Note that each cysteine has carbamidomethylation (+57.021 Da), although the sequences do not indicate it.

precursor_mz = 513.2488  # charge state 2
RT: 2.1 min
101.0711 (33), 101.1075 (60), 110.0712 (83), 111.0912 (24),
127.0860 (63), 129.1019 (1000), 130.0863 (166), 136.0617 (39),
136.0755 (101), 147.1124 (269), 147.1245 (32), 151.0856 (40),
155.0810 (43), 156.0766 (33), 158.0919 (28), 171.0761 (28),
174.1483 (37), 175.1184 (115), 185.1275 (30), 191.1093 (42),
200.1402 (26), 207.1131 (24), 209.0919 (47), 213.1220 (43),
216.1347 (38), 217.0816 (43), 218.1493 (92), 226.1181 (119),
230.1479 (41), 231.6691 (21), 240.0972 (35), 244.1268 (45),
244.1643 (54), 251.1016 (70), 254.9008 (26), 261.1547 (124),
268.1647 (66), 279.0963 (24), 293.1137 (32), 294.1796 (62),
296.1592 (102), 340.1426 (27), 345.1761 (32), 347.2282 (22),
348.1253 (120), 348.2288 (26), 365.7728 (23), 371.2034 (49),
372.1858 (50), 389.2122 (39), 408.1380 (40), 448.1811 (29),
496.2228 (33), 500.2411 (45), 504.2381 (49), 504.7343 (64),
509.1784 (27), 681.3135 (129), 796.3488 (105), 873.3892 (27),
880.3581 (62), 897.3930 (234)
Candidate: KTDYEQNK
Reliability: 99%
Modified residues: none | Chemical formula: C43H68N12O17 | Calculated mass: 1024.4825 Da | Precursor mass error: +0.5 ppm | Explained intensity: 60% | Residues whose order the peaks leave open: Y4-E5
Peak annotations: 147.1124 -> y1 | 261.1547 -> y2 | 389.2122 -> y3 | 681.3135 -> y5 | 796.3488 -> y6 | 897.3930 -> y7 | 230.1479 -> b2 | 345.1761 -> b3 | 129.1019 -> y1-H2O | 130.0863 -> y1-NH3 | 244.1268 -> y2-NH3 | 371.2034 -> y3-H2O | 372.1858 -> y3-NH3 | 500.2411 -> y4-H2O | 880.3581 -> y7-NH3 | 213.1220 -> b2-NH3 | 101.1075 -> a1 | 504.2381 -> p-H2O++ | 504.7343 -> p-NH3++ | 408.1380 -> int DYE | 101.0711 -> imm(Q) | 136.0755 -> imm(Y)

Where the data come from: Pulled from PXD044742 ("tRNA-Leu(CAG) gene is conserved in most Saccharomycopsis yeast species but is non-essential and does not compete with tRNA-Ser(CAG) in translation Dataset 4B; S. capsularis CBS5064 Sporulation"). Sampled organism(s): Saccharomycopsis capsularis. Recorded for this sample: strain: CBS 5064; material: cells; treatment: sporulation conditions; medium: YM agar; time: 24 days at 25 °C. Digestion enzyme: trypsin. Tandem mass spectra were obtained on Q Exactive by means of HCD fragmentation.